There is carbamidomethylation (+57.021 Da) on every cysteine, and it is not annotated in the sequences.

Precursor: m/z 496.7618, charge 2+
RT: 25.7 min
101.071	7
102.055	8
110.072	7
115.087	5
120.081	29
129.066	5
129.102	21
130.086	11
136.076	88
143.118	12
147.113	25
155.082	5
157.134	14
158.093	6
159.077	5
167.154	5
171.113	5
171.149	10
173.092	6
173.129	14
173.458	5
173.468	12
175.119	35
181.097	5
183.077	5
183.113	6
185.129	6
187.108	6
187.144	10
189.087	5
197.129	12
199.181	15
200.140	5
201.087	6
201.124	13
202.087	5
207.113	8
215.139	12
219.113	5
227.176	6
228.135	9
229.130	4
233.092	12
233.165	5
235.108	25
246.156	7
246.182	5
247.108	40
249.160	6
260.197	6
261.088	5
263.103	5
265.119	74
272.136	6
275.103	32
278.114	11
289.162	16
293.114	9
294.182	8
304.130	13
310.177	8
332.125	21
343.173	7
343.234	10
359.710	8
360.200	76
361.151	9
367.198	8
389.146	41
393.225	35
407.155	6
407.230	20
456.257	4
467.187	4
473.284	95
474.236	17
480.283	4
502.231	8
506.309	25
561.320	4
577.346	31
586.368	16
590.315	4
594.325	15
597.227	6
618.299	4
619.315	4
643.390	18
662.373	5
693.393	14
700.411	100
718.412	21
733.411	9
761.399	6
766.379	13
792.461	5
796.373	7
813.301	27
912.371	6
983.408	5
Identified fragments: 175.12 is y1; 289.16 is y2; 360.20 is y3; 473.28 is y4; 586.37 is y5; 643.39 is y6; 700.41 is y7; 293.11 is b2; 407.16 is b4; 158.09 is y1-NH3; 272.14 is y2-NH3; 343.17 is y3-NH3; 456.26 is y4-NH3; 275.10 is b2-H2O; 332.13 is b3-H2O; 389.15 is b4-H2O; 502.23 is b5-H2O; 102.06 is a1; 265.12 is a2; 143.12 is internal GL-CO; 157.13 is internal LA-CO; 171.11 is internal GL; 185.13 is internal LA; 199.18 is internal LL-CO; 227.18 is internal LL; 228.14 is internal GGL; 278.11 is internal YGG; 136.08 is immonium Y
Suggested sequence: EYGGLLANR
Confidence in the match: 0.99
Competing matches: none
PTMs: none; Chemical formula: C43H69N13O14; Monoisotopic mass: 991.5087 Da; Mass error: +0.4 ppm; Cleavages seen: 7 of 8; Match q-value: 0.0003; Observed mass: 991.509 Da; Order taken from the database: E1-Y2
Likely interfering peptide: SETHGGEDVAIFAR, 3+, precursor 496.91. Ions: 246.16 is y2; 393.23 is y3; 506.31 is y4; 577.35 is y5; 813.30 is b8; 912.37 is b9; 983.41 is b10

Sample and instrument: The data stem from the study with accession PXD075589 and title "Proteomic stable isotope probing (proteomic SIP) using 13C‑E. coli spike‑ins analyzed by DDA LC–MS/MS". Benchmarking of proteomic stable isotope probing: peptides from E. coli grown with defined 13C enrichment (2%, 5%, 50%) were spiked into mouse fecal microbiome peptides at 10:1 or 100:1 ratios, in triplicate. The aim was to assess detection and atom% quantification of labeled peptides in a complex community background. Recorded for this sample: organism: mouse gut microbiome with Escherichia coli spike-in; material: feces peptides spiked with E. coli peptides; treatment: 13C-labeled E. coli peptide spike-in; dose: 2 atom% 13C. Digestion enzyme: trypsin. Note that the data were acquired on Orbitrap Fusion with HCD fragmentation.